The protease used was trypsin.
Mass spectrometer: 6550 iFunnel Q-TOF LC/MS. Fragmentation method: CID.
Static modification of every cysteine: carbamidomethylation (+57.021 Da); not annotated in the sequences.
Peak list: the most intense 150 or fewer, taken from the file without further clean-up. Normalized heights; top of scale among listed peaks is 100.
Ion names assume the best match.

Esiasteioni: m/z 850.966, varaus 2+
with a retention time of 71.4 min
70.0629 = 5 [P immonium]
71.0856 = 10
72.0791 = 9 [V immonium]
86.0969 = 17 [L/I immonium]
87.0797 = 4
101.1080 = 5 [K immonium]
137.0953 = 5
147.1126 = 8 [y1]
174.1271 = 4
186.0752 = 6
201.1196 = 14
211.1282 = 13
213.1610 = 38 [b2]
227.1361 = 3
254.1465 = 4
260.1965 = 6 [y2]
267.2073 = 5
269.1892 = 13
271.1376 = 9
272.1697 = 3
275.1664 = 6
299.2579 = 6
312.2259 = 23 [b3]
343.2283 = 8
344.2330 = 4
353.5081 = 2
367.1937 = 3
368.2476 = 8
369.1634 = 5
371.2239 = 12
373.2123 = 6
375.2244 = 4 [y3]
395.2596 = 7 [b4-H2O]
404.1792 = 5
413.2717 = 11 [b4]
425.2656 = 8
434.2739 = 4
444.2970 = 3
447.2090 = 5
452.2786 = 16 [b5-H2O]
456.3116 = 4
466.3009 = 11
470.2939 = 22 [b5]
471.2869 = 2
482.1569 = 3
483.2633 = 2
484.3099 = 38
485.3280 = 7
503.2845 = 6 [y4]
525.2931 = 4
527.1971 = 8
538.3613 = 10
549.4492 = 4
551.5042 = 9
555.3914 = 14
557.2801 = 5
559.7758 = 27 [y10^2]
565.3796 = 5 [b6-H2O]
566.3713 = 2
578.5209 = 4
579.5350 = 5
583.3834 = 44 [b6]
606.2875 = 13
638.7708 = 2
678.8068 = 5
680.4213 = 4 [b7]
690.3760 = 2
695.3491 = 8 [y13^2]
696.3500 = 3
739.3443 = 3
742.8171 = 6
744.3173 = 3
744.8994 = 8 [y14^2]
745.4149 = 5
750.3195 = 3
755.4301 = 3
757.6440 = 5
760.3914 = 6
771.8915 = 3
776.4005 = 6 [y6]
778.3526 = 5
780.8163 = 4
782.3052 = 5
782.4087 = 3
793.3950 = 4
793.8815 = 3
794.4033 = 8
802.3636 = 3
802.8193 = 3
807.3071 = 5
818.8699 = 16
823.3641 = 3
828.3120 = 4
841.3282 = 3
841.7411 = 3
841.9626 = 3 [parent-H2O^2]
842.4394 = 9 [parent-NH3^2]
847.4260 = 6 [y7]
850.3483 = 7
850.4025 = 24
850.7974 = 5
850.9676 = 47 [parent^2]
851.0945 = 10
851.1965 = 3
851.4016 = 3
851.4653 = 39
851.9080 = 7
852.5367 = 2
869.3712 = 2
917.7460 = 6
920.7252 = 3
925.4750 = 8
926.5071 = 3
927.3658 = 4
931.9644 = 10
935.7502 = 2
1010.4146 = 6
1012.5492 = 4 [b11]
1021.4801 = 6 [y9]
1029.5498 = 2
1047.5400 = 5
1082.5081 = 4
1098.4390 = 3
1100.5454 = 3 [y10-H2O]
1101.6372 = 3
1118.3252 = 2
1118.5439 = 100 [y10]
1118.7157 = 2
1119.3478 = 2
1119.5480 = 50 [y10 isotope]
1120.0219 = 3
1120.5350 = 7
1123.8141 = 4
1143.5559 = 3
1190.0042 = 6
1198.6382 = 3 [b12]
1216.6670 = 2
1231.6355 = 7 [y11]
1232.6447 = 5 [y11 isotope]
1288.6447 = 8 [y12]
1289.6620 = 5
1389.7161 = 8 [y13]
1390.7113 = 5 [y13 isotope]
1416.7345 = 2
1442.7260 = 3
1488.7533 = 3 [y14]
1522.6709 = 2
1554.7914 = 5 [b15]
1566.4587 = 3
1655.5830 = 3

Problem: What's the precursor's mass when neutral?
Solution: By the relation M = (m/z − 1.00728) × 2, M is 1699.917 Da.

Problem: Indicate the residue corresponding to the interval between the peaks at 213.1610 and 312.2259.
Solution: Delta = 99.0649; match: valine (V) (residue mass 99.0684).

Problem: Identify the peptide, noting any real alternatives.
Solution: VLVTGLPSSASWQDLK
Match probability: 99%

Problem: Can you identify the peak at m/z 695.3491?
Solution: The peak at m/z 695.3491 comes from y13^2, that is, the last 13 residues (TGLPSSASWQDLK), charge 2+.

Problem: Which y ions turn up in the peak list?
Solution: y1, y2, y3, y4, y6, y7, y9, y10, y11, y12, y13 and y14.